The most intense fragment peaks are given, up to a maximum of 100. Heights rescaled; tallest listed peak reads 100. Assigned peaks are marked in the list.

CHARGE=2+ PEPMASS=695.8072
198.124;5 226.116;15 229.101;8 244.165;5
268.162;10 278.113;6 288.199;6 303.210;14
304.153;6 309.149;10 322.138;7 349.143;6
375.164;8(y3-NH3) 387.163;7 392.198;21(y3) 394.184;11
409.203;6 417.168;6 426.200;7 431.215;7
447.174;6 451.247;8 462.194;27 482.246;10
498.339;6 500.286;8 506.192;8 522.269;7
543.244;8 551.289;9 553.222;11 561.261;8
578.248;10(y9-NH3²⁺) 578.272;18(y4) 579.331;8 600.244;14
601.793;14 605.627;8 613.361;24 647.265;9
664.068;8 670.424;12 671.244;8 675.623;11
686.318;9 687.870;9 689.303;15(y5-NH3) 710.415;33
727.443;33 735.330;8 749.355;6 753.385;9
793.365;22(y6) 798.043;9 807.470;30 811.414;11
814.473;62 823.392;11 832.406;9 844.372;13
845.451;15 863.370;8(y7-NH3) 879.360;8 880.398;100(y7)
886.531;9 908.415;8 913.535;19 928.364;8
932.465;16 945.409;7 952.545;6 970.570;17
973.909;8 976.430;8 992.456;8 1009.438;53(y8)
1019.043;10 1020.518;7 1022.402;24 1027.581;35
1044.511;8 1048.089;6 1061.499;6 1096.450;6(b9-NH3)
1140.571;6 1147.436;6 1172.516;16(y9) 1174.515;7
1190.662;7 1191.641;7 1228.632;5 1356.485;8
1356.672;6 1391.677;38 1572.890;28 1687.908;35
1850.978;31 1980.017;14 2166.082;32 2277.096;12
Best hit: AFYESSQWNMK [confident]
PTMs: none; Monoisotopic mass: 1389.6023 Da; Precursor error: -1.8 ppm; Explained intensity: 20%; Cleavages seen: 6 of 10; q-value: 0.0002; Precursor neutral mass: 1389.600 Da; Order not fixed by the main ion series: A1-F2, S6-Q7, N9-K11

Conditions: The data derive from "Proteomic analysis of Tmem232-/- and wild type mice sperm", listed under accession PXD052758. The sample analysed here came from Mus musculus. Experimental condition: material: sperm from caudal epididymis; time: 8 weeks old; multiplexed genotypes: Tmem232 knockout and wild type. The peptides result from digestion with trypsin. Note that the instrument was timsTOF Pro. Multiply charged fragments may be listed at their singly charged m/z, since the data were charge-deconvoluted.